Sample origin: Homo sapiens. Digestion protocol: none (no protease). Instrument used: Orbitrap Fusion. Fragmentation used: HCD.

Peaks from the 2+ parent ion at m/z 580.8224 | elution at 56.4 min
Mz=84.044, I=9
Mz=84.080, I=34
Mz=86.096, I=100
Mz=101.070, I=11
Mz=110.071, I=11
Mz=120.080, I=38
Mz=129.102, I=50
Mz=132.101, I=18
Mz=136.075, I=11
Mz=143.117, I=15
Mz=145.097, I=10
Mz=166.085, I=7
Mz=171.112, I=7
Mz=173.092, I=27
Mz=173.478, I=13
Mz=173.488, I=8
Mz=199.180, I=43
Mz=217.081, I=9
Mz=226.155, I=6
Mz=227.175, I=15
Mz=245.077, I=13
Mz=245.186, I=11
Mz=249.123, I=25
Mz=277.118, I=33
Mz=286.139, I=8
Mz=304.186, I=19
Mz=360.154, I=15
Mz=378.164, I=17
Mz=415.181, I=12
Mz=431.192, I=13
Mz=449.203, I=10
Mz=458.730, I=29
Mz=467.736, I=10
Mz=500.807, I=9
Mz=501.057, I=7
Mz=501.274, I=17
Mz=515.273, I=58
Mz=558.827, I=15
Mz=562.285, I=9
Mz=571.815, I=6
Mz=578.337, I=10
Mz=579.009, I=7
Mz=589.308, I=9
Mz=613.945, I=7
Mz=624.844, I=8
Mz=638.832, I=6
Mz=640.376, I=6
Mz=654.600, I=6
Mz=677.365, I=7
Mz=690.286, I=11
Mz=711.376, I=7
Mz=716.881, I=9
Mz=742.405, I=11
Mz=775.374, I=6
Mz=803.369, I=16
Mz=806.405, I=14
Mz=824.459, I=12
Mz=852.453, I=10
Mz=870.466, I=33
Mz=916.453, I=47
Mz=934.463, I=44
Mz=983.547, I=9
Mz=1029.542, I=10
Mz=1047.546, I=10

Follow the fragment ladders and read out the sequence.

The precursor is at m/z 580.8224, its charge is 2+, and its neutral mass is 1159.630 Da.

With water plus a proton (19.018) as the starting point, the y ladder from the C-terminus reads:
y1 132.101: +113.083 = L/I
y2 245.186: +113.085 = L/I
y? 677.365: +432.179 = a gap, left open
y? 806.405: +129.040 = E
y? 934.463: +128.058 = Q
y? 1047.546: +113.083 = L/I
From the final y ion to the whole peptide (MH+): 113.09 = L/I

b ions: N-terminus first, starting mass one proton (1.007):
b2 227.175: +226.168 = maybe L/I + L/I
b? 640.376: +413.201 = a gap, left open
b? 916.453: +276.077 = possibly E + M(+15.99) (order not shown)
b? 1029.542: +113.089 = L/I
From the end of the b ladder to the whole peptide (MH+, less water): 113.08 = L/I

b 640.376 plus y 677.365 differs from the neutral mass plus two protons by 156.10 = R

Together the steps give LLQER[276.077]LL, with each open stretch written as its mass. L = Leu or Ile.

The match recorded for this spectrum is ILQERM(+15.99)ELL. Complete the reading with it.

Gap 276.077 -> M(+15.99)E (276.078)
Total: 1159.627 Da calculated, 1159.630 Da from the precursor.

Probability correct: 99%
Annotated peaks:
ion	m/z
immonium E-H2O	84.044
immonium L/I	86.096
immonium Q	101.070
y1	132.101
a2	199.180
b2	227.175
y2	245.186
b7++	458.730
y7++	467.736
b8++	515.273
precursor-H2O++	571.815
b5	640.376
y5	677.365
y6-CH4SO	742.405
y6	806.405
b7-CH4SO	852.453
y7-CH4SO	870.466
b7	916.453
y7	934.463
y8-CH4SO	983.547
b8	1029.542
y8	1047.546